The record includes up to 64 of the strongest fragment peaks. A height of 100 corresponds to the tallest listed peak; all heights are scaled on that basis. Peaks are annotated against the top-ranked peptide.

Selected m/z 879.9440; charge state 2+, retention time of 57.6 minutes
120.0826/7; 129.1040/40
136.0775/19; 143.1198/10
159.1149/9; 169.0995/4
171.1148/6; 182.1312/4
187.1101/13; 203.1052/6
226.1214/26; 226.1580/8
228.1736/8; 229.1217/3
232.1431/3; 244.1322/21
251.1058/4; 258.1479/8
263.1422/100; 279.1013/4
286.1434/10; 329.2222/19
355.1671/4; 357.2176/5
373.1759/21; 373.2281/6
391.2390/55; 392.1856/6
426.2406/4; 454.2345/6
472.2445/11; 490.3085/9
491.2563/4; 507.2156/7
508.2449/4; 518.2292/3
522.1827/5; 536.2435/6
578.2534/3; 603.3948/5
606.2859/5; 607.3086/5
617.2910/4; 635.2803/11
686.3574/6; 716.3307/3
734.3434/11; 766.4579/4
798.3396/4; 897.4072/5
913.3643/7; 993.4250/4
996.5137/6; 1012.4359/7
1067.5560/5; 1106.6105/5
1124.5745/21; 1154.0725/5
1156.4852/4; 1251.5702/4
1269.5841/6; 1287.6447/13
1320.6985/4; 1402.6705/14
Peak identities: 120.0826: imm F, 136.0775: imm Y, 143.1198: int(GL-CO), 159.1149: a(2), 169.0995: b(2)-H2O, 171.1148: int(GL), 187.1101: b(2), 226.1214: b(3)-H2O, 226.1580: int(KP), 228.1736: int(VK), 229.1217: int(LD), 244.1322: b(3), 251.1058: int(DY-CO), 258.1479: int(SGL), 263.1422: y(2), 279.1013: int(DY), 286.1434: int(GLD), 329.2222: a(4), 357.2176: b(4), 373.1759: int(SGLD), 373.2281: y(3)-H2O, 391.2390: y(3), 392.1856: int(LDY), 454.2345: b(5)-H2O, 472.2445: b(5), 490.3085: y(4), 491.2563: int(DYLV), 507.2156: int(DDYL), 603.3948: y(5), 766.4579: y(6), 993.4250: b(10), 996.5137: y(8), 1067.5560: y(9), 1124.5745: y(10), 1156.4852: b(11), 1251.5702: b(12)-H2O, 1269.5841: b(12), 1287.6447: y(11), 1402.6705: y(12)
ID: VSGLDYGADDYLVKPF
Confidence: 0.99
Modifications: none
Precursor mass error: +12.6 ppm
Cleavages seen: 12 of 15
From protein: Response regulator transcription factor (KII88_01645, A0AB35FXG9)
Position in protein: 88-103
Protein's organism: Leuconostoc gelidum
Neutral mass: 1757.873 Da
Residues whose order the peaks leave open: V1-S2, P15-F16

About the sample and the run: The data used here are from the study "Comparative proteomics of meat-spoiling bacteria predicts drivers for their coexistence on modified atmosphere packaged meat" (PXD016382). Sample details: material: bacterial cells; medium: meat simulation medium; time: exponential growth phase. enzyme=trypsin. Acquired on Q Exactive HF-X with HCD.